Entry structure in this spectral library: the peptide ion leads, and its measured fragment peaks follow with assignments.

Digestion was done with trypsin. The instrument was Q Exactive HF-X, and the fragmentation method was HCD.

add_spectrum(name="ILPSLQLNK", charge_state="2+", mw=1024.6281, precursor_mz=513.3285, masses=[110.073, 120.082, 129.104, 136.078, 143.119, 147.114, 157.100, 171.151, 175.121, 185.094, 185.167, 187.073, 187.111, 199.183, 200.142, 214.121, 215.106, 215.143, 216.101, 227.178, 228.137, 235.148, 255.137, 258.149, 261.160, 273.138, 286.143, 298.179, 299.177, 300.160, 300.953, 309.185, 327.207, 329.149, 354.205, 355.165, 372.194, 374.243, 397.178, 400.187, 400.243, 402.253, 414.197, 426.241, 468.248, 485.277, 496.245, 502.305, 531.295, 539.331, 556.777, 606.314, 615.394, 636.341, 655.844, 669.344, 687.391, 702.424, 724.372, 740.377, 782.444, 784.472, 799.476, 887.437], heights=[0.16, 0.15, 0.19, 0.10, 0.08, 0.09, 0.06, 0.10, 0.08, 0.08, 0.05, 0.07, 0.05, 0.98, 0.17, 0.34, 0.06, 0.06, 0.05, 0.31, 0.15, 0.05, 0.05, 0.05, 0.06, 0.07, 0.20, 0.05, 0.06, 0.08, 0.07, 0.11, 0.08, 0.12, 0.05, 0.06, 0.05, 0.06, 0.06, 0.26, 1.00, 0.05, 0.10, 0.15, 0.10, 0.08, 0.06, 0.06, 0.09, 0.09, 0.06, 0.05, 0.14, 0.05, 0.05, 0.08, 0.09, 0.28, 0.09, 0.11, 0.05, 0.05, 0.86, 0.07], ann=["", "", "y1-H2O", "", "", "y1", "PS-CO internal", "", "", "PS internal", "", "", "", "a2", "LN-CO internal", "", "", "", "", "b2", "LN internal", "", "", "", "y2", "", "", "LPS internal", "", "", "", "", "", "", "", "", "", "y3", "", "", "y7^2", "", "", "PSLQ internal", "", "y4-NH3", "", "y4", "", "", "", "", "y5", "", "", "", "", "y6", "", "", "y7-NH3", "", "y7", ""])
Reliability: 99%

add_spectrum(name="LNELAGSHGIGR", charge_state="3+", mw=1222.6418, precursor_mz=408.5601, masses=[101.073, 104.054, 110.073, 129.104, 136.077, 147.115, 150.060, 169.136, 173.131, 175.121, 183.115, 185.167, 197.131, 201.126, 211.110, 215.142, 216.101, 217.140, 226.085, 228.137, 237.093, 244.096, 245.135, 251.106, 252.109, 260.200, 270.159, 279.132, 280.103, 288.207, 307.123, 312.158, 313.676, 340.154, 342.185, 357.180, 357.715, 359.244, 377.706, 400.722, 402.251, 417.251, 425.244, 434.249, 450.178, 462.263, 487.306, 489.765, 498.771, 518.300, 539.312, 541.230, 555.792, 563.264, 574.338, 604.338, 617.369, 626.342, 632.286, 683.367, 687.370, 705.380, 754.405, 867.491], heights=[0.11, 0.07, 0.09, 0.12, 0.11, 0.07, 0.09, 0.50, 0.04, 0.12, 0.08, 0.08, 0.06, 0.07, 0.07, 0.08, 0.07, 0.44, 0.04, 0.08, 0.04, 0.11, 0.09, 0.15, 0.26, 0.07, 0.11, 0.05, 0.04, 0.05, 0.05, 0.04, 0.04, 0.06, 0.10, 0.07, 0.08, 0.07, 0.27, 0.06, 0.16, 0.05, 0.05, 0.09, 0.04, 0.05, 0.07, 0.08, 0.04, 0.05, 0.07, 0.04, 0.04, 0.04, 1.00, 0.08, 0.05, 0.04, 0.05, 0.15, 0.05, 0.29, 0.18, 0.05], ann=["", "", "immonium H", "", "", "", "", "", "", "y1", "", "", "", "", "b2-NH3", "", "AGS internal", "", "", "b2", "", "", "", "", "", "", "y5^2", "", "", "", "", "", "y6^2", "b3-NH3", "y7^2", "b3", "", "", "y8^2", "", "y4", "", "y9-H2O^2", "y9^2", "", "", "", "y10-H2O^2", "y10^2", "", "y5", "", "y11^2", "", "", "", "", "y6", "", "y7", "", "", "y8", "y9"])
Reliability: 99%

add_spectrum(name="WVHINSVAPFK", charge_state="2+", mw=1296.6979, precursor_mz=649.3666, masses=[101.073, 104.054, 110.073, 120.082, 129.104, 130.067, 130.088, 132.083, 136.077, 143.047, 143.120, 147.115, 159.094, 170.062, 186.130, 187.089, 200.142, 217.136, 223.159, 237.138, 241.137, 245.133, 249.162, 251.154, 258.164, 262.143, 274.122, 276.171, 277.158, 284.105, 286.157, 294.185, 300.930, 302.118, 373.227, 391.239, 405.206, 417.142, 423.219, 429.184, 462.279, 480.250, 493.258, 498.749, 506.789, 533.293, 536.307, 551.298, 556.326, 622.338, 640.855, 664.318, 682.326, 737.377, 762.424, 772.415, 775.467, 790.435, 875.510, 881.466, 890.467, 907.484, 996.490, 1012.567], heights=[0.06, 0.06, 0.36, 0.16, 0.37, 0.10, 0.20, 0.07, 0.14, 0.05, 0.06, 0.39, 0.14, 0.05, 0.05, 0.07, 0.05, 0.11, 0.20, 0.07, 0.13, 0.10, 0.06, 0.19, 0.35, 0.06, 0.21, 0.06, 0.06, 0.04, 0.06, 0.12, 0.10, 0.11, 0.05, 0.65, 0.06, 0.11, 0.44, 0.05, 0.18, 0.05, 0.13, 0.05, 1.00, 0.06, 0.06, 0.05, 0.10, 0.21, 0.17, 0.13, 0.05, 0.05, 0.35, 0.04, 0.06, 0.06, 0.34, 0.06, 0.08, 0.18, 0.10, 0.30], ann=["", "", "immonium H", "immonium F", "y1-H2O", "", "y1-NH3", "", "", "", "", "y1", "immonium W", "", "", "", "", "PF-CO internal", "HI-CO internal", "VH internal", "", "PF internal", "", "HI internal", "a2", "", "", "", "y2-NH3", "", "b2", "y2", "", "", "y3-H2O", "y3", "b3-H2O", "", "b3", "", "y4", "", "", "", "y9^2", "", "b4", "", "y10^2", "", "precursor-NH3^2", "", "", "b6", "y7", "", "", "", "y8", "", "b8-NH3", "b8", "", "y9"])
Reliability: 99%